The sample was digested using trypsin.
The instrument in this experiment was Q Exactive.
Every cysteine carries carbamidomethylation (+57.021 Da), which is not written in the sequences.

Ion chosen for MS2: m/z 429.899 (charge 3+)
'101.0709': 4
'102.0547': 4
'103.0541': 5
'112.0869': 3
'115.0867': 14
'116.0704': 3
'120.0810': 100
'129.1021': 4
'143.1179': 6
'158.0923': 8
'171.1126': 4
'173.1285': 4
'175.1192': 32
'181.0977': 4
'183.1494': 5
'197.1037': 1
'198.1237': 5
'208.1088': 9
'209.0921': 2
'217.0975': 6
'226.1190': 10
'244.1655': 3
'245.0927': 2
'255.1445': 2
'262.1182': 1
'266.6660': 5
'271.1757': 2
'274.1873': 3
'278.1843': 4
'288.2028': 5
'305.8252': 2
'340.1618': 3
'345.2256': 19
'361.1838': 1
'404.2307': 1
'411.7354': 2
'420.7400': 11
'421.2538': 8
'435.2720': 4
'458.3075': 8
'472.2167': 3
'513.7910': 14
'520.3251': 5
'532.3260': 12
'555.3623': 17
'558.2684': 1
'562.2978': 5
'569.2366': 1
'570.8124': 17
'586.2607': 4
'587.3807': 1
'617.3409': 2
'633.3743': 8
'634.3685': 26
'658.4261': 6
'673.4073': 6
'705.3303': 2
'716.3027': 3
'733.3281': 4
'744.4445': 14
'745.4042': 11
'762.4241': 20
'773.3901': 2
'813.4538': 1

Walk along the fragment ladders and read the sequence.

Neutral precursor mass: 1286.675 Da, from m/z 429.899 at charge 3+.

y ions, from the C-terminus, starting at water plus a proton (19.018):
y1 175.1192: +156.1014 = R
y2 288.2028: +113.0836 = L/I
y3 345.2256: +57.0228 = G
y4 458.3075: +113.0819 = L/I
y5 555.3623: +97.0548 = P
y7 813.4538: +258.0915 = possibly E + E
The whole peptide (MH+) lies 474.23 above the last y ion, matching a stretch that the mass alone does not identify

b ladder from the N-terminus, baseline proton = 1.007:
b2 262.1182: +261.1109 = a gap (could be F + N, in either order)
b(n) 733.3281: +471.2099 = a stretch that the mass alone does not identify

b 262.1182 plus y 813.4538 differs from the neutral mass plus two protons by 213.12 = a gap (could be G + R, or N + V, in either order)

Together the steps give [gap 261.1109][gap 213.12][gap 258.0915]PLGLR, with each open stretch written as its mass. Mass does not tell L from I, so L stands for either.

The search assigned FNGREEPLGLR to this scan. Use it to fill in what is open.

261.1109 Da is FN, whose residues add up to 261.111.
213.12 Da is GR, whose residues add up to 213.123.
258.0915 Da is EE, whose residues add up to 258.085.
Total: 1286.673 Da calculated, 1286.675 Da from the precursor.

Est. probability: 0.99
Explained peaks: 102.0547 imm E; 112.0869 imm R-NH3; 120.0810 imm F; 143.1179 int LG-CO; 158.0923 y1-NH3; 171.1126 int LG; 175.1192 y1; 245.0927 b2-NH3; 262.1182 b2; 271.1757 y2-NH3; 278.1843 y5 2+; 288.2028 y2; 345.2256 y3; 458.3075 y4; 472.2167 int GREE; 513.7910 y9 2+; 555.3623 y5; 562.2978 y10-NH3 2+; 570.8124 y10 2+; 705.3303 a6; 716.3027 b6-NH3; 733.3281 b6; 813.4538 y7